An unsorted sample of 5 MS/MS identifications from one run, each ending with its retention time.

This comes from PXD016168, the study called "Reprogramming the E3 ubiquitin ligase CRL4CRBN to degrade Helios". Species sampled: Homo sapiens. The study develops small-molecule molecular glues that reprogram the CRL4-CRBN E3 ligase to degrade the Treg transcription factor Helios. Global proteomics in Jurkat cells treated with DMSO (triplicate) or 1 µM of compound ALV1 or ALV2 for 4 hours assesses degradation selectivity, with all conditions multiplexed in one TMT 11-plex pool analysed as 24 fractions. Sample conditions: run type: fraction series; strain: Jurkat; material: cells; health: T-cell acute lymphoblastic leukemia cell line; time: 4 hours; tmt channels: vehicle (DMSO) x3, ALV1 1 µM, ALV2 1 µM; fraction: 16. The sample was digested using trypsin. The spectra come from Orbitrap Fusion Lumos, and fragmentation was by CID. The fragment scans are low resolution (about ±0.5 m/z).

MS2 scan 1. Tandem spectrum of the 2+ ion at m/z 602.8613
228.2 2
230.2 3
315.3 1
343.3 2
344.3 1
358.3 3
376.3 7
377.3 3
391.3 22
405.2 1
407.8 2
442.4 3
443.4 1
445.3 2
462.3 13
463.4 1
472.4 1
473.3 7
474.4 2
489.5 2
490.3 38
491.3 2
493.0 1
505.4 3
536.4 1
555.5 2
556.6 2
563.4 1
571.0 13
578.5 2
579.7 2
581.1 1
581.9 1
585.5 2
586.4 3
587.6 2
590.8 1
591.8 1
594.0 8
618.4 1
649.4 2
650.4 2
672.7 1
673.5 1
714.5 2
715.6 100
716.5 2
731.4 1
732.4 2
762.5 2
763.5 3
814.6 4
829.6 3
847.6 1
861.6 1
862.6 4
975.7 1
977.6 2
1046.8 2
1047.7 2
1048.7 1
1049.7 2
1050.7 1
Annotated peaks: 376.3 -> y1; 505.4 -> y2; 715.6 -> y4; 814.6 -> y5; 977.6 -> y6; 489.5 -> y6(2+); 228.2 -> b2; 391.3 -> b3; 490.3 -> b4; 829.6 -> b7; 473.3 -> b4-17; 462.3 -> a4; 594.0 -> precursor-18(2+); 474.4 -> b4-17+i; 491.3 -> b4+i; 716.5 -> y4+i
Proposed peptides:
- LNYVPLEK[TMT6plex] | 99%
Recorded at 73.8 min

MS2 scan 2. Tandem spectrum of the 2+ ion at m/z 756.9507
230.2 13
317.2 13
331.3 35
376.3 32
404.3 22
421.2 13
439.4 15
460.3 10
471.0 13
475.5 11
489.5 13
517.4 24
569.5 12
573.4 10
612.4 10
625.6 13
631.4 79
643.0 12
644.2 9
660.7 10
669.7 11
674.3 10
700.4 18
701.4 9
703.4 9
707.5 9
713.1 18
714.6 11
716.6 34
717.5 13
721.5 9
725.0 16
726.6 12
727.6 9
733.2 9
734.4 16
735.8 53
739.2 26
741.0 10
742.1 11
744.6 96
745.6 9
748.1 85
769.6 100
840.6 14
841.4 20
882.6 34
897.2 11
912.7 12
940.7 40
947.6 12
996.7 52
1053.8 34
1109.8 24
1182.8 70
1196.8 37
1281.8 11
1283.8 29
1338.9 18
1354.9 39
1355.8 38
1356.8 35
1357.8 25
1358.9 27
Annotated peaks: 331.3 -> y3; 460.3 -> y4; 573.4 -> y5; 769.6 -> y7; 882.6 -> y8; 996.7 -> y9; 1109.8 -> y10; 1196.8 -> y11; 317.2 -> b1; 404.3 -> b2; 517.4 -> b3; 631.4 -> b4; 744.6 -> b5; 841.4 -> b6; 940.7 -> b7; 1053.8 -> b8; 1182.8 -> b9; 1281.8 -> b10; 1338.9 -> b11; 726.6 -> b5-18; 376.3 -> a2; 489.5 -> a3; 748.1 -> precursor-18(2+); 745.6 -> b5+i
Proposed peptides:
- [TMT6plex]-SSLNLPVLEVGR | 99%
Recorded at 146.8 min

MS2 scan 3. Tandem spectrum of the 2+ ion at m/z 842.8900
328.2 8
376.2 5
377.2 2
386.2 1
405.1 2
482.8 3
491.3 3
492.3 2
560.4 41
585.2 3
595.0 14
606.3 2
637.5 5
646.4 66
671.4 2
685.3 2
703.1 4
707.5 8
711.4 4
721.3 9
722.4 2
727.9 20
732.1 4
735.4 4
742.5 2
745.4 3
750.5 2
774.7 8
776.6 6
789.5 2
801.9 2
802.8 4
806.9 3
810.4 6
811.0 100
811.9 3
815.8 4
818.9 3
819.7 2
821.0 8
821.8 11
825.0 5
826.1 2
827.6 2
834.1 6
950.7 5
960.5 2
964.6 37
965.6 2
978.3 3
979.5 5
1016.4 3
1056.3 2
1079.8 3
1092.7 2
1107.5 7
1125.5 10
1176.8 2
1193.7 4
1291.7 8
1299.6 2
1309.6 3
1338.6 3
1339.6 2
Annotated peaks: 560.4 -> y3; 707.5 -> y4; 964.6 -> y6; 482.8 -> y6(2+); 1291.7 -> y9; 646.4 -> y9(2+); 727.9 -> y10(2+); 491.3 -> b4; 606.3 -> b5; 721.3 -> b6; 978.3 -> b8; 1125.5 -> b9; 1309.6 -> b11; 376.2 -> b3-18; 1107.5 -> b9-18; 834.1 -> precursor-18(2+); 377.2 -> b3-18+i; 722.4 -> b6+i; 965.6 -> y6+i
Proposed peptides:
- ETYPDDPC[Carbamidomethyl]FPSK[TMT6plex] | 99%
Recorded at 60.9 min

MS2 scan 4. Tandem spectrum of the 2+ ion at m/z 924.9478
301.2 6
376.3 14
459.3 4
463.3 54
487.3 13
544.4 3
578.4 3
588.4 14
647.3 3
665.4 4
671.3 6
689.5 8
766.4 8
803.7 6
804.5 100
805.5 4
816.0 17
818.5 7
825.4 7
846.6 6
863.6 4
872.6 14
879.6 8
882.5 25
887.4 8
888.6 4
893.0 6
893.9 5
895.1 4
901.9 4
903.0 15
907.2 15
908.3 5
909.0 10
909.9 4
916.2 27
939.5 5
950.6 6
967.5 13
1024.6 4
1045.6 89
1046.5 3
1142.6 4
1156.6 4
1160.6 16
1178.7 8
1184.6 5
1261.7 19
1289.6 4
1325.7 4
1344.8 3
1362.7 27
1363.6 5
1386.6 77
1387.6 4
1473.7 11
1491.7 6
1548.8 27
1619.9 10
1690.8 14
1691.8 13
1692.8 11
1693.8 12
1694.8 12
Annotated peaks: 376.3 -> y1; 463.3 -> y2; 578.4 -> y3; 665.4 -> y4; 825.4 -> y5; 882.5 -> y6; 1045.6 -> y7; 1160.6 -> y8; 1261.7 -> y9; 1362.7 -> y10; 1548.8 -> y11; 301.2 -> b1; 487.3 -> b2; 588.4 -> b3; 689.5 -> b4; 804.5 -> b5; 967.5 -> b6; 1024.6 -> b7; 1184.6 -> b8; 1386.6 -> b10; 1473.7 -> b11; 1142.6 -> y8-18; 1344.8 -> y10-18; 671.3 -> b4-18; 459.3 -> a2; 939.5 -> a6; 1156.6 -> a8; 916.2 -> precursor-18(2+); 805.5 -> b5+i; 1046.5 -> y7+i; 1363.6 -> y10+i; 1387.6 -> b10+i
Proposed peptides:
- [TMT6plex]-AWTTDYGC[Carbamidomethyl]SDSK[TMT6plex] | 99%
Recorded at 61.1 min

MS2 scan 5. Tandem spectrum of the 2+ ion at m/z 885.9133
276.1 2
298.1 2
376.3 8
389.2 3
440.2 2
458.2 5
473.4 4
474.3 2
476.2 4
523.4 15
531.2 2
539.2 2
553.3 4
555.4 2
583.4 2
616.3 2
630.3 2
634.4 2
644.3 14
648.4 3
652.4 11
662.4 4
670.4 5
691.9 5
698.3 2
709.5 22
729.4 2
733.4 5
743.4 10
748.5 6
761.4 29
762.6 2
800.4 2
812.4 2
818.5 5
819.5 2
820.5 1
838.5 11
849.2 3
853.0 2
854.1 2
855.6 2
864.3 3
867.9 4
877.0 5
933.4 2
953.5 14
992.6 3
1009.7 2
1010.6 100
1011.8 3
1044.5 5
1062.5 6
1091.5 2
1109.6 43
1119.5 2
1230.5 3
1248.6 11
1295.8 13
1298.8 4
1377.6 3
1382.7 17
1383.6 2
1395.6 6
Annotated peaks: 376.3 -> y1; 523.4 -> y2; 652.4 -> y3; 709.5 -> y4; 838.5 -> y5; 953.5 -> y6; 1010.6 -> y7; 1109.6 -> y8; 555.4 -> y8(2+); 1295.8 -> y9; 648.4 -> y9(2+); 1382.7 -> y10; 691.9 -> y10(2+); 748.5 -> y11(2+); 276.1 -> b2; 389.2 -> b3; 476.2 -> b4; 662.4 -> b5; 761.4 -> b6; 818.5 -> b7; 933.4 -> b8; 1062.5 -> b9; 1119.5 -> b10; 1248.6 -> b11; 1395.6 -> b12; 992.6 -> y7-18; 458.2 -> b4-18; 644.3 -> b5-18; 743.4 -> b6-18; 800.4 -> b7-18; 1044.5 -> b9-18; 1230.5 -> b11-18; 1377.6 -> b12-18; 733.4 -> a6; 877.0 -> precursor-18(2+); 762.6 -> b6+i; 819.5 -> b7+i; 1011.8 -> y7+i; 1383.6 -> y10+i
Proposed peptides:
- DC[Carbamidomethyl]ISWVGDEGEFK[TMT6plex] | 99%
Recorded at 115.2 min